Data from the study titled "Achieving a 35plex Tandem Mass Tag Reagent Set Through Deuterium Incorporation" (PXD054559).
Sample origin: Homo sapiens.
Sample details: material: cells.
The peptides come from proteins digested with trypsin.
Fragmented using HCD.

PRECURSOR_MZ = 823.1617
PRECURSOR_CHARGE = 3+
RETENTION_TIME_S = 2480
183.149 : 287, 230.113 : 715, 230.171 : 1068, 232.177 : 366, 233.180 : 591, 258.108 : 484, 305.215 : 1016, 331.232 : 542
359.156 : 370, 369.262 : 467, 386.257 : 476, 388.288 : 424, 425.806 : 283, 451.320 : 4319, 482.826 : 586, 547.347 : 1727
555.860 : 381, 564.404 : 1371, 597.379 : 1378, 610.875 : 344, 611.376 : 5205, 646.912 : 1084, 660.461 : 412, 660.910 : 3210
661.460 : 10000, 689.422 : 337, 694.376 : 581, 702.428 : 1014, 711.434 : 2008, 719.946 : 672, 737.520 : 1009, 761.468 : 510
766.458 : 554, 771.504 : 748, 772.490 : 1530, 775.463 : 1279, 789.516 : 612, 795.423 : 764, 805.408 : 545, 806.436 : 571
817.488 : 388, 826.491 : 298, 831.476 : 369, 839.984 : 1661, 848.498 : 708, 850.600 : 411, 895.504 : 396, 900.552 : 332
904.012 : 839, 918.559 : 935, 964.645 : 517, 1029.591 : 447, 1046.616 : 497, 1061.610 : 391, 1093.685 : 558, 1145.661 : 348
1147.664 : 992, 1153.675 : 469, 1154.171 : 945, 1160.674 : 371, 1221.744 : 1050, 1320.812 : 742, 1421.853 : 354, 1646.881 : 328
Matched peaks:
y1 451.320
y2 564.404
y3 661.460
y3++ 331.232
y4 789.516
y5 918.559
y6 1046.616
y7 1147.664
b1 737.520
b1++ 369.262
b2 850.600
b2++ 425.806
b3 964.645
b3++ 482.826
b4 1093.685
b4++ 547.347
b5 1221.744
b5++ 611.376
b6 1320.812
b6++ 660.910
b7 1421.853
b7++ 711.434
b8++ 775.463
b9++ 839.984
b10++ 904.012
y4-H2O 771.504
y4-NH3 772.490
y5-H2O 900.552
y6-NH3 1029.591
b7-H2O++ 702.428
b8-H2O++ 766.458
b9-NH3++ 831.476
b10-NH3++ 895.504
precursor-NH3+++ 817.488
int. TQ 230.113
int. EQ 258.108
int. TQE 359.156
whole tag 305.215
Matches:
1) [TMTpro]-K[TMTpro]LNEQVTQEQPLK[TMTpro] 99%
Molecular formula: C91[13C]21H190N22[15N]6O32
Calculated mass: 2466.4628 Da
Precursor error: +0.2 ppm
Intensity explained: 77%
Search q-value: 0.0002
Organism: Homo sapiens